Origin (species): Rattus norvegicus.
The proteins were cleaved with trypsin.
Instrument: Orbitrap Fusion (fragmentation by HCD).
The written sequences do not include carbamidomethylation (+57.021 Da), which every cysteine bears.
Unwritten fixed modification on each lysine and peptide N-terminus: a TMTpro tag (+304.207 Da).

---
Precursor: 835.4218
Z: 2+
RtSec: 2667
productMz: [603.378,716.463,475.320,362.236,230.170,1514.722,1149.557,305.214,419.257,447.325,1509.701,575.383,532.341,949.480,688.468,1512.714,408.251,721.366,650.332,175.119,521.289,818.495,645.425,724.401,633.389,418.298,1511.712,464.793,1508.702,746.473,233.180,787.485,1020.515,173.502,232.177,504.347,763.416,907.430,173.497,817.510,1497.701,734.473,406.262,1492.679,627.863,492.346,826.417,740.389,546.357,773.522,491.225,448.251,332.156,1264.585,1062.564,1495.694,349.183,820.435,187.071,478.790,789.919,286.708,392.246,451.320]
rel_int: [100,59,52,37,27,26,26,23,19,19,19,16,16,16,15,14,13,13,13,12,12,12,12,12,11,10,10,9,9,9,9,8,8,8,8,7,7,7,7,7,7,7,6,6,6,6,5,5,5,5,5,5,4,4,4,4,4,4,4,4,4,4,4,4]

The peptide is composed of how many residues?
Residue count: 12.

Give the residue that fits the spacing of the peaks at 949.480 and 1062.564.
The step is 113.084; leucine or isoleucine (L/I) has residue mass 113.084 and matches it.

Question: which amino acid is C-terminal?
Arginine, i.e. R.

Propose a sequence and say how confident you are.
- TDEIGEICVSSR (99%)

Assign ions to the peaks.
1149.557 = y10; 305.214 = cleaved tag; 949.480 = b6; 721.366 = y6; 650.332 = b3; 175.119 = y1; 521.289 = b2; 1020.515 = y9; 763.416 = b4; 907.430 = y8; 406.262 = b1; 826.417 = parent-H2O²⁺; 448.251 = y4; 332.156 = y3-NH3; 1264.585 = y11; 1062.564 = b7; 349.183 = y3; 820.435 = b5

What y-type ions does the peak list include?
y1, y3, y4, y6, y8, y9, y10 and y11.

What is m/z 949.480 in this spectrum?
m/z: 949.480 | Ion: b6 | Description: the first 6 residues (TDEIGE), charge 1+

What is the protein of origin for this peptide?
Disco-interacting protein 2 homolog B (Dip2b, A0ABK0M0J6), residues 743 to 754.